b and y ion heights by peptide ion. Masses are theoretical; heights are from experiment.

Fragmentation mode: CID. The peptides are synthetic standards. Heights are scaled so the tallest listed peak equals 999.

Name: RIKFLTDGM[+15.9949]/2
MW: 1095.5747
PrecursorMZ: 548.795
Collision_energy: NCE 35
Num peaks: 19
166.053 209 y1+
223.075 325 y2+
270.192 70 b2+
329.724 12 b5++
338.102 105 y3+
380.247 58 b6++
398.287 325 b3+
414.202 46 y7++
437.761 999 b7++
439.149 209 y4+
466.272 209 b8++
470.744 35 y8++
658.440 720 b5+
699.302 232 y6+
759.488 407 b6+
827.397 58 y7+
874.515 546 b7+
931.536 349 b8+
940.481 23 y8+

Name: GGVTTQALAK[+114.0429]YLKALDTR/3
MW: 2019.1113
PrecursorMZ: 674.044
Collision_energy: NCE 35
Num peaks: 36
214.119 40 b3+
276.167 999 y2+
288.161 10 y5++
315.166 100 b4+
352.208 50 y6++
391.194 30 y3+
408.751 40 y7++
416.214 50 b5+
490.282 120 y8++
504.278 70 y4+
521.288 30 b10++
544.273 60 b6+
575.315 220 y5+
602.820 589 b11++
611.351 150 y9++
615.310 80 b7+
646.870 290 y10++
659.362 60 b12++
703.410 679 y6+
723.409 70 b13++
728.394 90 b8+
738.930 599 y12++
758.928 190 b14++
799.431 210 b9+
802.960 539 y13++
815.470 160 b15++
816.494 120 y7+
853.483 799 y14++
872.983 909 b16++
904.007 689 y15++
923.507 10 b17++
953.541 40 y16++
979.557 30 y8+
1041.569 80 b10+
1204.632 20 b11+
1317.716 90 b12+

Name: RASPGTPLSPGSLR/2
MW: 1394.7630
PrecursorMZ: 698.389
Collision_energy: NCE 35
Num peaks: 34
228.146 43 b2+
288.203 43 y2+
315.178 107 b3+
334.180 11 b7++
365.216 11 y7++
375.235 32 y3+
412.230 54 b4+
413.743 32 y8++
432.257 21 y4+
464.267 32 y9++
469.252 204 b5+
482.764 11 b10++
511.275 21 b11++
529.309 301 y5+
541.304 54 y11++
554.791 43 b12++
570.299 365 b6+
584.820 32 y12++
611.333 21 b13++
616.341 150 y6+
667.352 140 b7+
729.425 21 y7+
780.436 301 b8+
826.478 666 y8+
867.468 999 b9+
927.526 75 y9+
964.521 21 b10+
984.547 75 y10+
1021.543 107 b11+
1081.600 462 y11+
1108.575 172 b12+
1168.632 279 y12+
1221.659 419 b13+
1239.669 376 y13+

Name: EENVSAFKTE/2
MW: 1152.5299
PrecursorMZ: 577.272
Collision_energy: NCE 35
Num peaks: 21
249.108 160 y2+
259.092 50 b2+
373.135 80 b3+
377.203 440 y3+
391.208 30 y7++
448.230 60 y8++
453.222 20 b8++
472.204 280 b4+
503.746 60 b9++
512.751 60 y9++
524.271 450 y4+
559.236 839 b5+
595.309 300 y5+
630.273 60 b6+
682.341 999 y6+
777.341 110 b7+
781.409 70 y7+
895.452 130 y8+
905.436 90 b8+
1006.484 90 b9+
1024.495 30 y9+

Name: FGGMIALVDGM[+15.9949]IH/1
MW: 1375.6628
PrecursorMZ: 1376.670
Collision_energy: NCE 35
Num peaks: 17
473.218 360 y4+
506.243 50 b5+
577.280 70 b6+
588.245 340 y5+
687.313 260 y6+
690.364 220 b7+
789.433 420 b8+
800.397 280 y7+
871.434 380 y8+
904.460 490 b9+
961.481 160 b10+
984.518 100 y9+
1108.517 999 b11+
1115.559 50 y10+
1172.580 500 y11+
1221.601 879 b12+
1229.602 50 y12+

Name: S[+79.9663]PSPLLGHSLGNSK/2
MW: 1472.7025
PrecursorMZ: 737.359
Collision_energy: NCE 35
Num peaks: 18
265.058 20 b2+
348.188 20 y3+
352.090 20 b3+
405.209 50 y4+
513.291 20 y10++
518.293 30 y5+
562.227 490 b5+
605.325 849 y6+
653.859 999 y13++
675.311 20 b6+
799.406 190 y8+
869.392 40 b8+
912.490 70 y9+
956.424 10 b9+
1025.574 10 y10+
1069.508 20 b10+
1122.627 150 y11+
1240.572 10 b12+

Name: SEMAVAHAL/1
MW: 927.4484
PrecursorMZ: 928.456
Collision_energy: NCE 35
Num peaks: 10
340.198 100 y3+
411.235 100 y4+
419.159 20 b4+
510.303 70 y5+
518.228 30 b5+
581.341 50 y6+
589.265 60 b6+
712.381 100 y7+
726.324 480 b7+
797.361 999 b8+

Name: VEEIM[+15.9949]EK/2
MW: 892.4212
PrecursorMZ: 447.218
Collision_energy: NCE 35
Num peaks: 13
147.113 20 y1+
229.118 410 b2+
276.155 30 y2+
333.162 10 y5++
358.161 80 b3+
397.684 20 y6++
423.191 80 y3+
471.245 20 b4+
536.275 120 y4+
618.280 60 b5+
665.317 999 y5+
747.323 40 b6+
794.360 130 y6+